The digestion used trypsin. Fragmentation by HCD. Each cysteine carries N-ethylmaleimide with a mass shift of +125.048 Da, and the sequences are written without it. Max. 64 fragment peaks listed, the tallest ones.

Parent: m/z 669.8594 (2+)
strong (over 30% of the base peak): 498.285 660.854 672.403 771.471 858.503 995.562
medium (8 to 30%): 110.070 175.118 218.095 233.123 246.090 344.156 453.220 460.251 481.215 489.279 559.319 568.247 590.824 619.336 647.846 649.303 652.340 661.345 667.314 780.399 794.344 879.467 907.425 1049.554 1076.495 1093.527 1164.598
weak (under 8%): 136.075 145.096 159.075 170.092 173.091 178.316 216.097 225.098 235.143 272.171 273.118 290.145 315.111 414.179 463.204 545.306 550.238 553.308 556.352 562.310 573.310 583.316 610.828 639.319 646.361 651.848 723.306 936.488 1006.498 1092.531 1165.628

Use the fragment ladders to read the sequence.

For precursor m/z 669.8594 and charge 2+: neutral mass 1337.704 Da.

y series, read from the C-terminus, starting from water plus a proton (19.018):
y1 175.118: +156.100 = R
y2 290.145: +115.027 = D
y4 460.251: +170.106 = maybe A + V, or G + L/I; order not shown
y5 559.319: +99.068 = V
y6 672.403: +113.084 = L/I
y7 771.471: +99.068 = V
y8 858.503: +87.032 = S
y9 995.562: +137.059 = H
Last y ion to MH+: 343.15 = residues left unassigned

b ladder (N-terminus first), start = proton (1.007):
b2 159.075: +158.068 = maybe A + S, or G + T; order not shown
b3 216.097: +57.022 = G
b4 344.156: +128.059 = Q
b5 481.215: +137.059 = H
b6 568.247: +87.032 = S
b7 667.314: +99.067 = V
b8 780.399: +113.085 = L/I
b9 879.467: +99.068 = V
b10 936.488: +57.021 = G
b12 1164.598: +228.110 = maybe D + L/I, or E + V, or M + P; order not shown
From the final b ion to the full peptide (MH+, water subtracted): 156.10 = R

Between the cleavages of b 936.488 and y 290.145, by the precursor mass: 113.09 = L/I

From these steps alone: [158.068]GQHSVLVGLDR. Leu and Ile weigh the same, so both are written L.

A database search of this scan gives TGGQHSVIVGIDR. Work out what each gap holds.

158.068: TG, 158.069 by calculation
Its calculated mass is 1337.705 Da, and the precursor gives 1337.704.

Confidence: 0.99
Fragment assignments:
H immonium: 110.070
b2+: 159.075
y1+: 175.118
b3+: 216.097
internal HS: 225.098
y2-NH3+: 273.118
y2+: 290.145
b4+: 344.156
a5+: 453.220
y4+: 460.251
b5-H2O+: 463.204
b5+: 481.215
y9-H2O++: 489.279
y9++: 498.285
b6-H2O+: 550.238
y10-H2O++: 553.308
y5+: 559.319
y10++: 562.310
b6+: 568.247
y11++: 590.824
y12++: 619.336
a7+: 639.319
b7-H2O+: 649.303
parent-H2O++: 660.854
parent-NH3++: 661.345
b7+: 667.314
y6+: 672.403
y7+: 771.471
b8+: 780.399
y8+: 858.503
b9+: 879.467
b10+: 936.488
y9+: 995.562
b12+: 1164.598